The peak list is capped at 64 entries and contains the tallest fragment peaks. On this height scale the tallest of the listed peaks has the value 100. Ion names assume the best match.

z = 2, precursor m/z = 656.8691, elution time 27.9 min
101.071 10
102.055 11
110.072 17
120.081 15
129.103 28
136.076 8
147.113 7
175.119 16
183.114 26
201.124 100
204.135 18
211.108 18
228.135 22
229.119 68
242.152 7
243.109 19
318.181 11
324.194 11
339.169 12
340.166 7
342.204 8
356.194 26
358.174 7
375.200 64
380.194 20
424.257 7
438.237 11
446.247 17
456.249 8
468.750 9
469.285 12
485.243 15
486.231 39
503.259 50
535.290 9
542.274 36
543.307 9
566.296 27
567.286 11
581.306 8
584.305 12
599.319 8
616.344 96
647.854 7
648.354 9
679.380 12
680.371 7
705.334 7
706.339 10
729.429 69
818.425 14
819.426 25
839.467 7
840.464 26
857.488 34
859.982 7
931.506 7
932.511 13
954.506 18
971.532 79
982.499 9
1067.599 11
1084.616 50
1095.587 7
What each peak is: 147.11 -> y(1) +K, 204.14 -> y(2) +G, 318.18 -> y(3) +N, 375.20 -> y(4) +G, 503.26 -> y(5) +Q, 616.34 -> y(6) +L, 729.43 -> y(7) +L, 857.49 -> y(8) +Q, 971.53 -> y(9) +N, 1084.62 -> y(10) +L, 229.12 -> b(2) +EV, 342.20 -> b(3) +L, 456.25 -> b(4) +N, 584.31 -> b(5) +Q, 129.10 -> y(1)-H2O, 358.17 -> y(4)-NH3, 486.23 -> y(5)-NH3, 599.32 -> y(6)-NH3, 840.46 -> y(8)-NH3, 954.51 -> y(9)-NH3, 1067.60 -> y(10)-NH3, 211.11 -> b(2)-H2O, 324.19 -> b(3)-H2O, 438.24 -> b(4)-H2O, 566.30 -> b(5)-H2O, 679.38 -> b(6)-H2O, 680.37 -> b(6)-NH3, 102.06 -> a(1), 201.12 -> a(2), 648.35 -> p-NH3 2+, 228.14 -> internal LN, 242.15 -> internal QL, 243.11 -> internal NQ, 356.19 -> internal LNQ, 101.07 -> imm Q
Possible sequences:
  EVLNQLLQGNGK	very strong, 99%
Monoisotopic mass: 1311.7147 Da; Precursor error: +6.8 ppm; Explained intensity: 73%; From protein: Do/DeqQ family serine protease (SAMN02745219_03434, A0A1M6MHR5); Order taken from the database: E1-V2
Looks chimeric with: ELHIILMDNGR (2+), giving 175.12 -> y(1), 380.19 -> b(3), 705.33 -> y(6), 818.43 -> y(7), 931.51 -> y(8)

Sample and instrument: Taxonomy: Desulfofundulus sp. TPOSR. Conditions of this sample: strain: TPOSR (DSM 110707); genome: GCF_011393055.1; material: cells; treatment: lactate (20 mM) as electron donor; time: mid-exponential phase. Peptides were generated by digestion with trypsin. Instrument: Orbitrap Exploris 480; fragmentation: HCD.